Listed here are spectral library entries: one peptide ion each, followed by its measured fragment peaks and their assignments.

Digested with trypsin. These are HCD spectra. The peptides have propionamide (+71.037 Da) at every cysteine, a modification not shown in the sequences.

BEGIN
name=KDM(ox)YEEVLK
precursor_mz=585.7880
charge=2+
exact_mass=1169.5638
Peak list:
(84.045,17.4) <immonium E-H2O>,
(84.081,84.1) <immonium K-NH3>,
(86.097,82.0) <immonium L/I>,
(101.071,13.5),
(102.055,12.1) <immonium E>,
(110.072,12.6),
(115.087,7.6),
(120.081,18.3),
(122.081,6.9),
(129.066,5.8),
(129.102,100.0) <y1-H2O>,
(130.086,32.5) <y1-NH3>,
(136.076,36.1) <immonium Y>,
(143.118,12.4),
(147.113,51.1) <y1>,
(157.097,8.0),
(158.093,5.6),
(159.077,6.3),
(171.113,10.5),
(173.129,5.7),
(175.119,32.2),
(183.149,15.5),
(185.093,6.4),
(187.144,15.3),
(199.181,10.2),
(201.088,6.5),
(201.124,7.2),
(207.112,18.1),
(211.144,31.2),
(213.087,5.5),
(215.139,12.9),
(226.156,7.0),
(235.145,6.8),
(240.135,6.3),
(244.131,5.7) <b2>,
(244.167,8.1),
(246.182,6.4),
(258.145,12.1),
(260.197,12.0) <y2>,
(276.155,16.3),
(310.212,14.9),
(345.215,12.5),
(359.243,6.4),
(375.222,25.9),
(439.256,16.9),
(468.246,7.4),
(488.312,6.9) <y4>,
(518.259,7.4),
(553.795,7.0) <prec-CH4SO 2+>,
(567.342,5.8),
(568.306,11.8),
(569.322,6.5),
(615.310,8.6),
(616.326,7.3),
(673.342,6.2),
(710.334,7.7),
(760.371,6.3),
(852.376,6.2),
(883.418,5.7),
(911.393,7.7) <b7>,
(935.477,6.9),
(944.444,9.7),
(957.535,6.0),
(978.469,6.2)
END
Match confidence: confident

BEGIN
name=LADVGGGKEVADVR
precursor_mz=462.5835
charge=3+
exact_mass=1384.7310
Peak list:
(102.055,2.6) <immonium E>,
(110.071,3.8),
(119.049,2.5),
(120.081,6.8),
(125.035,13.0),
(129.102,26.6),
(130.086,3.9),
(131.081,11.1),
(136.076,35.3),
(147.113,5.4),
(157.133,33.7) <a2>,
(159.076,6.6) <int(AD-CO)>,
(159.090,3.3),
(169.096,2.7),
(175.119,14.7) <y1>,
(185.128,16.8) <b2>,
(186.124,6.1) <int(GK)>,
(187.071,3.3) <int(AD)>,
(187.107,19.6) <int(DV-CO)>,
(187.143,7.6),
(199.180,3.0),
(201.123,3.3),
(207.112,3.0),
(212.102,4.6),
(214.679,4.6),
(215.103,3.4) <int(DV)>,
(215.139,6.5),
(227.175,2.5),
(240.060,2.8),
(243.134,3.6),
(249.160,13.8),
(257.160,3.5) <y2-NH3>,
(258.144,2.5) <int(KE)>,
(274.187,100.0) <y2>,
(277.153,8.3),
(300.155,16.5) <b3>,
(347.190,5.1),
(389.212,3.3) <y3>,
(421.184,2.7),
(429.209,3.6),
(460.250,5.9) <y4>,
(494.263,6.1) <y10 2+>,
(528.276,4.0),
(533.272,8.8),
(543.800,2.7) <y11 2+>,
(559.318,8.0) <y5>,
(585.305,4.1),
(601.310,5.6) <y12 2+>,
(636.830,3.0) <y13 2+>,
(647.329,4.9),
(688.363,16.5) <y6>,
(696.333,8.9),
(700.338,8.0),
(711.324,4.0),
(714.341,8.7),
(767.368,10.9),
(813.407,4.6),
(816.456,2.6) <y7>,
(854.403,5.7),
(873.474,3.7) <y8>,
(928.436,6.3),
(930.491,5.3) <y9>,
(987.518,12.6) <y10>,
(999.472,4.5)
END
Match confidence: confident